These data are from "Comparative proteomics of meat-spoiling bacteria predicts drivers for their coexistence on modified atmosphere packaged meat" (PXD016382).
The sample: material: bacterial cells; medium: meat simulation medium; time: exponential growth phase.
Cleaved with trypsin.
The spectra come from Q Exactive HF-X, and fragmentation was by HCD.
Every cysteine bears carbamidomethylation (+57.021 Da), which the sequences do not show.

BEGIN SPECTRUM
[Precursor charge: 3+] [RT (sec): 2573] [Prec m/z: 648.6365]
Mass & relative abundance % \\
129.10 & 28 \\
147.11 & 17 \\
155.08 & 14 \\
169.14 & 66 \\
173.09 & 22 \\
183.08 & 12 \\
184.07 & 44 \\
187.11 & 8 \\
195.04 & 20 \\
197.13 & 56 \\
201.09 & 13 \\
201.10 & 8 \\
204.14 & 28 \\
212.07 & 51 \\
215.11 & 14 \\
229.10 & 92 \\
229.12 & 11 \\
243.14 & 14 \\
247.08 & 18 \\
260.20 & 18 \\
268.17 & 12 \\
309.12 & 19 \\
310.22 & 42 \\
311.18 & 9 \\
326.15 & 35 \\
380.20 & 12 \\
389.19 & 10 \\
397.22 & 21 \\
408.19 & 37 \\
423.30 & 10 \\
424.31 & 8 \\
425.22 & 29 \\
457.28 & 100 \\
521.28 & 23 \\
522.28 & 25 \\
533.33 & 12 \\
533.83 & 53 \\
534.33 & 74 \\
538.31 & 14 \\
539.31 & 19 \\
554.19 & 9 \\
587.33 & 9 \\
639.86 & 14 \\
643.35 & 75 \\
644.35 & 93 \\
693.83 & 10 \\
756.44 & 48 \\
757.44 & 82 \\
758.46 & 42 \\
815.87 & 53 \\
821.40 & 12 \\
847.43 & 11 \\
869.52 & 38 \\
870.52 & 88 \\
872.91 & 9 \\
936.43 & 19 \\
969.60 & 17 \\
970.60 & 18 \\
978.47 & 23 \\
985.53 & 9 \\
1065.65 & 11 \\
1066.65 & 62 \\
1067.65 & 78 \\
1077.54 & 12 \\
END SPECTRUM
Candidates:
#1 EAIDEDGHVMDDASQALK 90%
Calculated monoisotopic mass: 1942.8578 Da
Precursor mass error: +15.3 ppm
Explained intensity: 11%
Protein: Endonuclease MutS2 (mutS2, A0AAW9JPK1)
Location: 138-155
Protein's organism: Carnobacterium maltaromaticum
Precursor neutral mass: 1942.888 Da
Ions assigned: 147.11 y1, 260.20 y2, 847.43 y8, 978.47 y9, 1077.54 y10, 693.83 y13++, 815.87 y15++, 201.09 b2, 129.10 y1-H2O, 183.08 b2-H2O, 173.09 a2
Probably mixed in: NNPVLIGEPGVGK (2+, m/z 647.37): 204.14 y2, 229.10 b2, 326.15 b3, 425.22 b4, 457.28 y5, 538.31 b5, 643.35 y7, 869.52 y9, 1065.65 y11